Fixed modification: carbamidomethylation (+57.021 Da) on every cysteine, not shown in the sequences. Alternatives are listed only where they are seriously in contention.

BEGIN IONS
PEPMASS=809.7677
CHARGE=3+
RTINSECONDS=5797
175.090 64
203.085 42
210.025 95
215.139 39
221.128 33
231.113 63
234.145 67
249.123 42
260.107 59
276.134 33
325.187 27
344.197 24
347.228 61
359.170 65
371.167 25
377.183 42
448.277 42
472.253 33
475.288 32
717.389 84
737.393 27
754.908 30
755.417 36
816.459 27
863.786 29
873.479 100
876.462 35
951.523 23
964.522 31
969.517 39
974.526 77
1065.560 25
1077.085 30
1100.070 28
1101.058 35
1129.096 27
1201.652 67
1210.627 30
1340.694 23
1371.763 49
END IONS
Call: GAFTLTQSLHGLGGLTGVNQQISK
Confidence: 99%
Runners-up: -
PTMs: none
Formula: C106H175N31O34
Mass error: -4.3 ppm
Intensity explained: 59%
Bond coverage: 14 of 23
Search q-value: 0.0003
From protein: Uncharacterized protein (LOC106570873, A0ABM3CXL7)
Organism: Salmo salar
Precursor neutral mass: 2426.281 Da
Order not fixed by the main ion series: G1-F3, T6-L9, G11-L12, N19-Q20, S23-K24
Peak assignments:
mz,ion
215.139,int(TL)
221.128,int(FT-CO)
231.113,int(FT-H2O)
234.145,y2
249.123,int(FT)
276.134,b3
347.228,y3
359.170,b4-H2O
371.167,int(NQQ)
377.183,b4
472.253,b5-H2O
475.288,y4
717.389,y6
754.908,y15++
816.459,y7
873.479,y8
969.517,y19++
974.526,y9
1201.652,y12
1340.694,b14
1371.763,y14

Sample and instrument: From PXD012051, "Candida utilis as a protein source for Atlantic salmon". Source species: Salmo salar. Sample conditions: material: blood plasma. Digestion protease: trypsin. Which instrument? Q Exactive.